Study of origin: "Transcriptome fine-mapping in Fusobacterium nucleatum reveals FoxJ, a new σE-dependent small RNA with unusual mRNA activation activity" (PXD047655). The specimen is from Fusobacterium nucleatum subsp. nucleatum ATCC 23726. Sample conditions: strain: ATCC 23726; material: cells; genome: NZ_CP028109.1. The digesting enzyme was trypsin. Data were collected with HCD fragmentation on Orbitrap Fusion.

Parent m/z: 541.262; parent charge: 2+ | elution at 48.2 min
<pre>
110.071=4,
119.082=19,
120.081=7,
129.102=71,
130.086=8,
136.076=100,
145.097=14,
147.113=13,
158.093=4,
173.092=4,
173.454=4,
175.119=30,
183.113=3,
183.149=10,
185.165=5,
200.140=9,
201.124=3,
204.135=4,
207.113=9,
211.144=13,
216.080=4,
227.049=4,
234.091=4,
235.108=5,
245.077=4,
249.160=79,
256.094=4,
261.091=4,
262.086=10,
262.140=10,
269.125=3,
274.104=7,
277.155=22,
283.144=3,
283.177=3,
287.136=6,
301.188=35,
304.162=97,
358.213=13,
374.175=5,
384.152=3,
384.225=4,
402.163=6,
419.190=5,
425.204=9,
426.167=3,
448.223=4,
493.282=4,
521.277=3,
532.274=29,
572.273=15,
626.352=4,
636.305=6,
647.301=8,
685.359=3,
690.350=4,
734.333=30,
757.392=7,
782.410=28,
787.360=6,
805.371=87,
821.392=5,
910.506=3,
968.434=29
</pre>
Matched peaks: y1 +R 175.119, y2 +E 304.162, y3 +D 419.190, y4 +I 532.274, y5 +D 647.301, y6 +S 734.333, y7 +A 805.371, y8 +Y 968.434, b2 +IY 277.155, y1-NH3 158.093, y2-NH3 287.136, y3-NH3 402.163, y7-H2O 787.360, a2 249.160, internal-YA-CO 207.113, internal-YA 235.108, internal-DE 245.077, internal-ASD-H2O 256.094, internal-ASD 274.104, immonium Y 136.076
Interpretation: IYASDIDER
Posterior probability: 99%
Next best: none
Calculated monoisotopic mass: 1080.5088 Da; Share of listed intensity explained: 59%; Bonds covered: 8 of 8; Protein match: Uncharacterized protein (HMPREF0397_0737, D5RC02); Protein positions: 253-261; Organism: Fusobacterium nucleatum; Neutral mass: 1080.509 Da; Order not shown by the fragments: none